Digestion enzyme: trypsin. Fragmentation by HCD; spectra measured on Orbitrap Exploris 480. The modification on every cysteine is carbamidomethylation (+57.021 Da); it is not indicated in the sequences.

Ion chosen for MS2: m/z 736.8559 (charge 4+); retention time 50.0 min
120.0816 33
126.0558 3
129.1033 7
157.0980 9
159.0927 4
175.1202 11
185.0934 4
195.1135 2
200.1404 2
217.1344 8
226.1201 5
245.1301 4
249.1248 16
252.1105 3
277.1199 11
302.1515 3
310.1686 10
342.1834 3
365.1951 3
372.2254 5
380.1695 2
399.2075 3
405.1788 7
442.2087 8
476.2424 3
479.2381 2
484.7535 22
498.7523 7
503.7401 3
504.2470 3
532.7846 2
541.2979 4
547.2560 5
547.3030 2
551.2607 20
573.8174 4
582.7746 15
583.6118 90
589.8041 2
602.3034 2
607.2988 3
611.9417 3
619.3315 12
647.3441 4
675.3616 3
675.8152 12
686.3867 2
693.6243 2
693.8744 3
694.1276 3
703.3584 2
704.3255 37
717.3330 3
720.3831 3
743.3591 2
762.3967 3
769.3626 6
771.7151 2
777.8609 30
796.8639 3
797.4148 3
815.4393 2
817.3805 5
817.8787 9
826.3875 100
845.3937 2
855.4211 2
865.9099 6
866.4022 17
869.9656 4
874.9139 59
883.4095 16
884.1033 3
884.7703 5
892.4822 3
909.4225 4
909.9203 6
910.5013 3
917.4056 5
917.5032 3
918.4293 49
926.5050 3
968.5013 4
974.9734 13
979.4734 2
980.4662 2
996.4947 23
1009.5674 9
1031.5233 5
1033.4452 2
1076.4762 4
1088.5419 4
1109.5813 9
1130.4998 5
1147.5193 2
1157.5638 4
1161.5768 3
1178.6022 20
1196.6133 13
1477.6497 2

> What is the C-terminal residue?
R, that is, arginine.

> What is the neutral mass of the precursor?
2943.394 Da, i.e. (m/z − 1.00728) × 4.

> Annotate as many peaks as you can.
175.1202: y1 +R, 619.3315: y5, 310.1686: y5²⁺, 503.7401: y9²⁺, 547.2560: y10²⁺ +S, 582.7746: y11²⁺ +A, 675.8152: y12²⁺ +W, 704.3255: y13²⁺ +G, 777.8609: y14²⁺ +F, 826.3875: y15²⁺ +P, 551.2607: y15³⁺, 874.9139: y16²⁺ +P, 583.6118: y16³⁺, 918.4293: y17²⁺ +S, 974.9734: y18²⁺ +L, 1031.5233: y19²⁺ +L, 1088.5419: y20²⁺ +N, 771.7151: y21³⁺ +H, 277.1199: b2 +FE, 405.1788: b3 +Q, 504.2470: b4 +V, 769.3626: b6 +QH, 883.4095: b7 +N, 442.2087: b7²⁺, 996.4947: b8 +L, 498.7523: b8²⁺, 1109.5813: b9 +L, 1196.6133: b10 +S, 602.3034: y5-NH3, 717.3330: y6-NH3, 845.3937: y7-NH3, 1076.4762: y10-NH3, 1147.5193: y11-NH3, 817.3805: y15-H2O²⁺, 817.8787: y15-NH3²⁺, 865.9099: y16-H2O²⁺, 866.4022: y16-NH3²⁺, 909.4225: y17-H2O²⁺, 909.9203: y17-NH3²⁺, 979.4734: b8-NH3, 1178.6022: b10-H2O, 589.8041: b10-H2O²⁺, 249.1248: a2, 855.4211: a7, 968.5013: a8, 157.0980: int(SP-CO), 185.0934: int(SP), 195.1135: int(PP), 217.1344: int(PF-CO), 245.1301: int(PF), 252.1105: int(HN), 302.1515: int(PFG), 342.1834: int(PPF), 365.1951: int(VQH), 380.1695: int(QHN), 399.2075: int(PPFG), 479.2381: int(VQHN), 120.0816: F immonium, 159.0927: W immonium

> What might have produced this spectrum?
1. FEQVQHNLLSPPFGWASGSQDSNSRR, high, 99%

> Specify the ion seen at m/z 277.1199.
m/z 277.1199 = b2; the first 2 residues (FE), charge 1+.